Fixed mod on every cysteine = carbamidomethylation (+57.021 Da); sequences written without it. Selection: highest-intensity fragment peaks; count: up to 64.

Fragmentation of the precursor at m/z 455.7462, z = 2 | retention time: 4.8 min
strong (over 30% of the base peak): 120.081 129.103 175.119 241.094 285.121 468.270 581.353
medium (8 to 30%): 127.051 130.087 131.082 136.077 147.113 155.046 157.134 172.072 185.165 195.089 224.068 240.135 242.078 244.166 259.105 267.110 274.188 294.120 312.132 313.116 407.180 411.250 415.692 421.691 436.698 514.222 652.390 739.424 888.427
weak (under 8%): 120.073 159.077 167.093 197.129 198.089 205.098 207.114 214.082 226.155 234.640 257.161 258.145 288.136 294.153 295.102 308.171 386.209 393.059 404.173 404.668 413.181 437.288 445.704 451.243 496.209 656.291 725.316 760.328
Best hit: GNSAIGHVR
Probability correct: 0.99
Next best: none found
Modified residues: none; Molecular formula: C37H63N15O12; Monoisotopic mass: 909.4781 Da; Intensity explained: 47%; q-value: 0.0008; Order taken from the database: G1-N2
Annotation: 175.119 -> y1+ | 274.188 -> y2+ | 411.250 -> y3+ | 468.270 -> y4+ | 234.640 -> y4++ | 581.353 -> y5+ | 652.390 -> y6+ | 739.424 -> y7+ | 172.072 -> b2+ | 259.105 -> b3+ | 257.161 -> y2-NH3+ | 451.243 -> y4-NH3+ | 155.046 -> b2-NH3+ | 241.094 -> b3-H2O+ | 242.078 -> b3-NH3+ | 312.132 -> b4-H2O+ | 313.116 -> b4-NH3+ | 131.082 -> internal-SA-CO | 159.077 -> internal-SA | 167.093 -> internal-GH-CO | 195.089 -> internal-GH | 308.171 -> internal-IGH

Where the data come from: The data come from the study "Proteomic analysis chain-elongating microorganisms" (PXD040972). Recorded for this sample: organism: Clostridium kluyveri-dominated enrichment culture; material: cell pellet; medium: mineral medium. Proteolysis: trypsin. Fragmentation: HCD; instrument: Q Exactive.